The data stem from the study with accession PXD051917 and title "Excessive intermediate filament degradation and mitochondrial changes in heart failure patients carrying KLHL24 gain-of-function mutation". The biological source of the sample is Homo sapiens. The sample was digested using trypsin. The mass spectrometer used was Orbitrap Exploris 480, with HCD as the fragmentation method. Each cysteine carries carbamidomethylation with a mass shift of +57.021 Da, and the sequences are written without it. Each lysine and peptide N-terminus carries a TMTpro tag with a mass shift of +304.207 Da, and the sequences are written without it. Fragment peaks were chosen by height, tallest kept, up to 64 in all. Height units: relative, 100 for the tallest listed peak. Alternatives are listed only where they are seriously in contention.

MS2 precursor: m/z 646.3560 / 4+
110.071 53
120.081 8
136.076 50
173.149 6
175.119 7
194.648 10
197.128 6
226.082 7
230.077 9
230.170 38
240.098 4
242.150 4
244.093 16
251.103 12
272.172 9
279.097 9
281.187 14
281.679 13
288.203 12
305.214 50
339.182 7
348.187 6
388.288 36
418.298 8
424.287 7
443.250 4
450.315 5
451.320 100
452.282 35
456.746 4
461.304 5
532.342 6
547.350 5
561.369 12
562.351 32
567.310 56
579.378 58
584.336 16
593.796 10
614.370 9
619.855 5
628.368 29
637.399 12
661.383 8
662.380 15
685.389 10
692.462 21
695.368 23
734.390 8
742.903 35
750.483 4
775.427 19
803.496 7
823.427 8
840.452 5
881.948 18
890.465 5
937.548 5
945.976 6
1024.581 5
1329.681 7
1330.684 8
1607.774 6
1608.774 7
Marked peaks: 451.320 is y1 | 579.378 is y2 | 692.462 is y3 | 452.282 is b1 | 567.310 is b2 | 695.368 is b3 | 823.427 is b4 | 628.368 is b5²⁺ | 685.389 is b6²⁺ | 742.903 is b7²⁺ | 881.948 is b9²⁺ | 945.976 is b10²⁺ | 561.369 is y2-H2O | 562.351 is y2-NH3 | 281.679 is y2-NH3²⁺ | 803.496 is y4-NH3 | 619.855 is b5-NH3²⁺ | 734.390 is b7-NH3²⁺ | 424.287 is a1 | 230.077 is internal-ND | 242.150 is internal-QL | 244.093 is internal-DQ | 251.103 is internal-DY-CO | 279.097 is internal-DY | 547.350 is internal-KN | 662.380 is internal-KND | 120.081 is F immonium | 136.076 is Y immonium | 305.214 is cleaved tag
Leading candidate: FDQQKNDYDQLQK
Assignment confidence: 0.99
Modified residues: only the fixed ones
Precursor error: -0.4 ppm
Explained intensity: 64%
Backbone bonds with an ion: 11 of 12
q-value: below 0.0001
Protein's organism: Homo sapiens